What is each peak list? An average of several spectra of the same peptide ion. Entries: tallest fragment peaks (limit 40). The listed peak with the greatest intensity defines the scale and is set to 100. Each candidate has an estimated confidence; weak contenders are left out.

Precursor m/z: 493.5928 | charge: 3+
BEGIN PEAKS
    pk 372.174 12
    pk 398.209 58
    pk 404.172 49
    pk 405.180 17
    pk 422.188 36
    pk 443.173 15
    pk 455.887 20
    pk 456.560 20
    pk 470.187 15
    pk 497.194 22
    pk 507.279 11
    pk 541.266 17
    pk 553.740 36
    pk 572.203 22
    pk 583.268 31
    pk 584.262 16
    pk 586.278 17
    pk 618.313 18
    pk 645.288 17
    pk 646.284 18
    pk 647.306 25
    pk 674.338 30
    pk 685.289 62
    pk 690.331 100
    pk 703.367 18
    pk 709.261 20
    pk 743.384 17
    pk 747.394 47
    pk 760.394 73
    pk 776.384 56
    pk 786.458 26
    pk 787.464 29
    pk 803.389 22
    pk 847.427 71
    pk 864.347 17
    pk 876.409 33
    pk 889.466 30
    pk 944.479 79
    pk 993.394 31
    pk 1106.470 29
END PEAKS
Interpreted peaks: 372.174 internal-EEL, 398.209 b3, 422.188 internal-HFH, 443.173 internal-PSEE, 455.887 y11+++, 541.266 y9++, 553.740 b9++, 572.203 internal-PSEEE, 674.338 y11-H2O++, 685.289 internal-PSEEEL, 760.394 y6, 847.427 y7, 944.479 y8, 1106.470 b9
Putative peptide: IHFHPSEEELLK (0.90)
Modifications: none | Formula: C68H103N17O20 | Calculated monoisotopic mass: 1477.7565 Da | Explained intensity: 44% | Order not shown by the fragments: H2-F3, L10-K12

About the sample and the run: The biological material was derived from Zea mays. Precursors were fragmented using CID.